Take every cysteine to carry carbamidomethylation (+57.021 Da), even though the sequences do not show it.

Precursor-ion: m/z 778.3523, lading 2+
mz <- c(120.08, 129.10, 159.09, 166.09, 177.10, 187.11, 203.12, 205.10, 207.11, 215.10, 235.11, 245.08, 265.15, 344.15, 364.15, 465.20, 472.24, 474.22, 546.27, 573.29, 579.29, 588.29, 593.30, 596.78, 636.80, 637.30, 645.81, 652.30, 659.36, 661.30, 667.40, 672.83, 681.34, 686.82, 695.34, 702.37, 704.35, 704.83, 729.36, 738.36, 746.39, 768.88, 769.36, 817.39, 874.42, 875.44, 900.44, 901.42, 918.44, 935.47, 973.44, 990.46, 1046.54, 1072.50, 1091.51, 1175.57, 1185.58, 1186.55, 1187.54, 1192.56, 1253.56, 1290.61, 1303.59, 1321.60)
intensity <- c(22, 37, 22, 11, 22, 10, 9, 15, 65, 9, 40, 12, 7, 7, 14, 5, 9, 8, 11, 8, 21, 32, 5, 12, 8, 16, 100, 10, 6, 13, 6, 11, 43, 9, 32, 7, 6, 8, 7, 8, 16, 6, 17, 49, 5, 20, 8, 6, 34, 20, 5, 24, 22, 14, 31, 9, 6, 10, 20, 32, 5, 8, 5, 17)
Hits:
1) SFETTDESLRSHF (confidence 0.99)
Elemental formula: C67H98N18O25
Error: -3.2 ppm
Explained intensity: 34%
Bond coverage: 10 of 12
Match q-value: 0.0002
Observed mass: 1554.690 Da
Stretches of unproven order: S1-F2, R10-S11
Peak annotations:
120.08: imm. F
166.09: y1
207.11: a2
235.11: b2
364.15: b3
465.20: b4
546.27: y4
596.78: y10(2+)
652.30: y11-18(2+)
659.36: y5
661.30: y11(2+)
729.36: y6-17
746.39: y6
875.44: y7
973.44: y8-17
990.46: y8
1091.51: y9
1192.56: y10
1253.56: b11
1303.59: y11-18
1321.60: y11

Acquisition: The sample originates from Homo sapiens. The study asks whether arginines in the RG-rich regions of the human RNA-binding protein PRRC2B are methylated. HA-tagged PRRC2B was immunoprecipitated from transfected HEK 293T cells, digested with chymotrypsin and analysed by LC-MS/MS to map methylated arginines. Anti-HA immunoprecipitation from HEK 293T cells; S-trap digestion with chymotrypsin, reduction and alkylation, Oasis HLB cleanup; nanoAcquity nanoLC on Q Exactive Plus, DDA Top10; Proteome Discoverer search for arginine methylation. Peptides were generated by digestion with chymotrypsin. Fragmentation type: HCD.